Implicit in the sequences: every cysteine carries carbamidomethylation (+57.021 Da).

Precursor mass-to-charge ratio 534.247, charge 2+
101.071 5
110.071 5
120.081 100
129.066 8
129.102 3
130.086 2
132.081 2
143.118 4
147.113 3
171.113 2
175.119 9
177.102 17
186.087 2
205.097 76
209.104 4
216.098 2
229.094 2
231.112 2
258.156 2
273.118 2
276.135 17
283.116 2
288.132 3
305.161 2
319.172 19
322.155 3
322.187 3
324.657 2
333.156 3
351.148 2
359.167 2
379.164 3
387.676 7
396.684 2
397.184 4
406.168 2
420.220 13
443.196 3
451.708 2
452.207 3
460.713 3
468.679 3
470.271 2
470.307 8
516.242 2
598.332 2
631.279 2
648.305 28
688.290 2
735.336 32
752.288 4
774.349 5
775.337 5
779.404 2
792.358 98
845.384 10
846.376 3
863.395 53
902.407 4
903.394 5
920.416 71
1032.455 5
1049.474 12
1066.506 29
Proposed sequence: FGAGSNNTGSR (prob. 0.99)
Modifications: none
Calculated monoisotopic mass: 1066.4792 Da
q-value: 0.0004
Neutral mass: 1066.479 Da
Assigned peaks: {"120.081": "F immonium", "792.358": "y8", "205.097": "b2", "920.416": "y10", "863.395": "y9", "735.336": "y7", "648.305": "y6", "319.172": "y3", "177.102": "a2", "276.135": "b3", "420.220": "y4", "845.384": "y9-18", "175.119": "y1", "129.066": "internal GA", "387.676": "y8-18(2+)", "774.349": "y8-18", "903.394": "y10-17", "775.337": "y8-17", "101.071": "internal GA-28", "902.407": "y10-18", "460.713": "y10(2+)", "846.376": "y9-17", "333.156": "b4", "359.167": "y7-18(2+)", "396.684": "y8(2+)", "216.098": "internal NT", "631.279": "y6-17", "186.087": "internal GAG", "451.708": "y10-18(2+)", "324.657": "y6(2+)", "273.118": "internal NTG", "305.161": "a4", "229.094": "internal NN"}

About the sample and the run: The sample was sourced from Nicotiana benthamiana. Sample details: material: leaf nuclear fractions and isolated Cajal bodies; extract: fluorescence-activated sorted nuclei and particles, crosslink reversed; method: label-free, Orbitrap Exploris 480, top20 HCD; pooled peak list. The peptides result from digestion with trypsin. Fragment peaks have been charge-reduced to 1+ wherever their charge could be determined.